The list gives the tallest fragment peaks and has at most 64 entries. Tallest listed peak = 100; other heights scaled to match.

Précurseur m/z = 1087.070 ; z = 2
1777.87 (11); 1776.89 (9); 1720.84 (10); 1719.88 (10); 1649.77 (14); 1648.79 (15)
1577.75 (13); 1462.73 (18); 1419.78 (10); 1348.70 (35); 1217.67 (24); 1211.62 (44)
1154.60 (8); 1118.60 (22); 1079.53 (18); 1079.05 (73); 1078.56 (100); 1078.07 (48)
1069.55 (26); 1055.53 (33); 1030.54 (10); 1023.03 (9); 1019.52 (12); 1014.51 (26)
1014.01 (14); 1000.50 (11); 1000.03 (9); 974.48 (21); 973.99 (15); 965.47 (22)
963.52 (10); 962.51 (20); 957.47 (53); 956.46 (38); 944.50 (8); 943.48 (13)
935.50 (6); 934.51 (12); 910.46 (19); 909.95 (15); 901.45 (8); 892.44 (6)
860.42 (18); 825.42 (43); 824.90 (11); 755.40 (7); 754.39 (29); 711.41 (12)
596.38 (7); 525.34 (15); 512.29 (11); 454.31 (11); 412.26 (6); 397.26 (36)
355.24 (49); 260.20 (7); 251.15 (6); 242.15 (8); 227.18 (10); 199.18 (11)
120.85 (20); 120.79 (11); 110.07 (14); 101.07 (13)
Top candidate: LLQVAADNHGVVMAGGQDHLK (prob. 0.99)
PTMs: none
Formula: C93H153N29O29S
Cleavages seen: 17 of 20
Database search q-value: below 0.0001
Protein match: Aminotransferase, class V (DVU_0494, Q72ES5)
Observed mass: 2172.125 Da
Stretches of unproven order: N8-H9, G15-Q17
Fragment matches: 260.20 is y2 | 397.26 is y3 | 512.29 is y4 | 754.39 is y7 | 825.42 is y8 | 956.46 is y9 | 1055.53 is y10 | 1154.60 is y11 | 1211.62 is y12 | 1462.73 is y14 | 1577.75 is y15 | 1648.79 is y16 | 824.90 is y16²⁺ | 860.42 is y17²⁺ | 909.95 is y18²⁺ | 973.99 is y19²⁺ | 1030.54 is y20²⁺ | 227.18 is b2 | 355.24 is b3 | 454.31 is b4 | 525.34 is b5 | 596.38 is b6 | 711.41 is b7 | 962.51 is b9 | 1019.52 is b10 | 1118.60 is b11 | 1217.67 is b12 | 1348.70 is b13 | 1776.89 is b18 | 957.47 is b19²⁺ | 1014.01 is b20²⁺ | 901.45 is y18-NH3²⁺ | 965.47 is y19-NH3²⁺ | 944.50 is b9-H2O | 199.18 is a2 | 934.51 is a9 | 1078.07 is prec-H2O²⁺ | 1078.56 is prec-NH3²⁺ | 242.15 is internal LQ | 251.15 is internal HL | 412.26 is internal LQVA | 101.07 is Q immonium | 110.07 is H immonium | 910.46 is y18²⁺ isotope | 1014.51 is b20²⁺ isotope

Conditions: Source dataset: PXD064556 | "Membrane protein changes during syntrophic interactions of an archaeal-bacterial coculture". Species in the dataset: Nitratidesulfovibrio vulgaris str. Hildenborough and Methanococcus maripaludis S2. Sample details: material: whole cells; medium: CCMA medium, anaerobic, 37 °C; time: stationary phase. Proteins were cut into peptides with trypsin. Mass spectrometer Orbitrap Exploris 480, fragmentation HCD.